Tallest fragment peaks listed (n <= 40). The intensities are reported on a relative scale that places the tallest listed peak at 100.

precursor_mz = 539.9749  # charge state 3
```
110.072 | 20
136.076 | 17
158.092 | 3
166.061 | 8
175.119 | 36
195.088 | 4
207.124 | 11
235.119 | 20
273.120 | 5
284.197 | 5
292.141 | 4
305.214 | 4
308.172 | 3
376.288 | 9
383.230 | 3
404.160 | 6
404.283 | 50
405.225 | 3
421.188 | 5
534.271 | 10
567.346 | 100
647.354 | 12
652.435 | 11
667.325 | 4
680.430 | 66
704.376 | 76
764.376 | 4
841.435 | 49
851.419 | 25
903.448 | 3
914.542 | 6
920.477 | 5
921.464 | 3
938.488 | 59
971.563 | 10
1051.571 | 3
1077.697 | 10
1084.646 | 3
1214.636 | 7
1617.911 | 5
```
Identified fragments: 567.346 -> b2, 704.376 -> y6, 680.430 -> b3, 938.488 -> y8, 404.283 -> b1, 841.435 -> y7, 175.119 -> y1, 235.119 -> PH internal, 110.072 -> immonium H, 136.076 -> immonium Y, 647.354 -> y5, 207.124 -> PH-CO internal, 652.435 -> a3, 971.563 -> b6, 534.271 -> y4, 376.288 -> a1, 1214.636 -> y10, 404.160 -> y3-NH3, 914.542 -> b5, 920.477 -> y8-H2O, 421.188 -> y3, 1617.911 -> prec, 284.197 -> GLI internal, 273.120 -> y2-NH3, 292.141 -> PHG internal, 195.088 -> HG internal, 305.214 -> cleaved tag, 1051.571 -> y9, 158.092 -> y1-NH3, 1084.646 -> b7, 405.225 -> IPHG internal, 921.464 -> y8-NH3, 308.172 -> HGL internal
Top hit: [+304.2071]-VYIPHGLIMDR, very high
Formula: C68[13C]7H121N17[15N]2O18S
Calculated monoisotopic mass: 1616.9033 Da
Precursor mass error: -0.3 ppm
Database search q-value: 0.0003
Protein's organism: Python bivittatus
Neutral mass: 1616.903 Da
Order taken from the database: M9-D10

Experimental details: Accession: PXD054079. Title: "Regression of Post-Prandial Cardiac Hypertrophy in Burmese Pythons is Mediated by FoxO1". Sample source (organism): Python bivittatus. Protease for the digest: trypsin. The measurements were made on Q Exactive HF-X. The peak lists were processed by MaxQuant, which moves fragments of known charge to their 1+ m/z.